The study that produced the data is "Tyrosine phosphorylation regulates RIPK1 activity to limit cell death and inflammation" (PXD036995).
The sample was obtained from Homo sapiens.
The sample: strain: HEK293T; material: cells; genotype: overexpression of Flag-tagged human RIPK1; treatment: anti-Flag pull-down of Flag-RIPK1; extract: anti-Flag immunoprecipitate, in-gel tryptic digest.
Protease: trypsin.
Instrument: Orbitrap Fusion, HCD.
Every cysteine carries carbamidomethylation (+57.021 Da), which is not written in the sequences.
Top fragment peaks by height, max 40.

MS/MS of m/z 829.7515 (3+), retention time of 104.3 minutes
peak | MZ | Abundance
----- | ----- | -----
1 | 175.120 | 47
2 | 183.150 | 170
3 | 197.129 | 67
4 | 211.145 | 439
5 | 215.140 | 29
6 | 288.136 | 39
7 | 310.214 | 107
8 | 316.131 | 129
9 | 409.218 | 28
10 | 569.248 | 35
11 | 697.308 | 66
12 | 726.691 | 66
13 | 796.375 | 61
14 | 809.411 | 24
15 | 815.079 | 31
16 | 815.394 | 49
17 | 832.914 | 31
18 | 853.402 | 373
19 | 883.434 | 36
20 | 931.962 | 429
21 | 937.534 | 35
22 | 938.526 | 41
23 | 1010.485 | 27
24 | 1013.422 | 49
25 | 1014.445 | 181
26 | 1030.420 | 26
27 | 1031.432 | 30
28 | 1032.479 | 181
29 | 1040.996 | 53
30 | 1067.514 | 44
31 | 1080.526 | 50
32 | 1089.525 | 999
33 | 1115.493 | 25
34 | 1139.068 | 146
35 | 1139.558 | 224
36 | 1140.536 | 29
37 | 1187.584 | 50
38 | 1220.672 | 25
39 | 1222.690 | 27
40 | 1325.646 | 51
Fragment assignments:
- y1 +R, 175.120
- y3 +FS, 409.218
- y4 +C, 569.248
- y5 +Q, 697.308
- y6 +V, 796.375
- y7 +G, 853.402
- y14++, 832.914
- y15++ +T, 883.434
- y16++ +P, 931.962
- y17++ +W(+31.99), 1040.996
- y18++ +P, 1089.525
- y19++ +V, 1139.068
- y20++ +P, 1187.584
- b2 +LP, 211.145
- b3 +V, 310.214
- y17-NH3++, 1032.479
- y18-H2O++, 1080.526
- a2, 183.150
- int. PV, 197.129
- int. TL, 215.140
- int. PW(+31.99)-CO, 288.136
- int. PW(+31.99), 316.131
First choice: LPVPW(+31.99)PTLVTTFSYGVQCFSR
Estimated confidence: 90%
Close rivals: none close
PTMs: dioxidation on W5
Chemical formula: C116H171N27O32S
Precursor error: +0.9 ppm
Source protein: Green fluorescent protein (GFP, P42212)
Residues: 53-73
Taxon: Aequorea victoria
Measured neutral mass: 2486.233 Da
Order not shown by the fragments: L8-Y14, F19-S20